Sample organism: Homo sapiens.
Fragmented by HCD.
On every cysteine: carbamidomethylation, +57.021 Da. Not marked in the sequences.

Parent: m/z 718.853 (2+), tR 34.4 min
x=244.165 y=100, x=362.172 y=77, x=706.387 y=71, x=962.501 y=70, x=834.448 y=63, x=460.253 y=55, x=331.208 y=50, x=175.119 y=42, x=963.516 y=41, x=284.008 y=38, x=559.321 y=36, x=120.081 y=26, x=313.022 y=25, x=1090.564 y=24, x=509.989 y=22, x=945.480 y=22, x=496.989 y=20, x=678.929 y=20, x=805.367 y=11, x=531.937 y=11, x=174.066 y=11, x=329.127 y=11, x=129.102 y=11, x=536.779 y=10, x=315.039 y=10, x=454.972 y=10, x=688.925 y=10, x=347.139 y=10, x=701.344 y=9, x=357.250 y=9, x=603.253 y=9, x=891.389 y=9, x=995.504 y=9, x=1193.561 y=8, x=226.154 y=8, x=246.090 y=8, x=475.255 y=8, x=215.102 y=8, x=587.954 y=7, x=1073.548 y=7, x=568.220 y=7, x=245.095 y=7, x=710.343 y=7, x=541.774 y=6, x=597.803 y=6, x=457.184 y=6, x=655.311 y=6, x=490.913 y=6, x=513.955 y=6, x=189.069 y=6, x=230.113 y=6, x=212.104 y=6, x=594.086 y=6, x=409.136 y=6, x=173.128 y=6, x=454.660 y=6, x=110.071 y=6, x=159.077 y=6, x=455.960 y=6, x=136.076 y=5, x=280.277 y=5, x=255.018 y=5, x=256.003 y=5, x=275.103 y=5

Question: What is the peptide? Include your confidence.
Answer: MGGTQQQFVEGVR
Assignment confidence: 99%

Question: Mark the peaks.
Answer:
* 175.12 = y1
* 331.21 = y3
* 460.25 = y4
* 559.32 = y5
* 706.39 = y6
* 834.45 = y7
* 962.50 = y8
* 1090.56 = y9
* 189.07 = b2
* 246.09 = b3
* 347.14 = b4
* 603.25 = b6
* 945.48 = y8-NH3
* 1073.55 = y9-NH3
* 536.78 = y9-H2O++
* 329.13 = b4-H2O
* 457.18 = b5-H2O
* 710.34 = prec-NH3++
* 159.08 = internal-GT
* 212.10 = internal-TQ-H2O
* 230.11 = internal-TQ
* 120.08 = immonium F

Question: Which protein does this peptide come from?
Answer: Catenin beta-1 (CTNNB1, P35222), residues 553 to 565.

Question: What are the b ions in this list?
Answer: b2, b3, b4 and b6.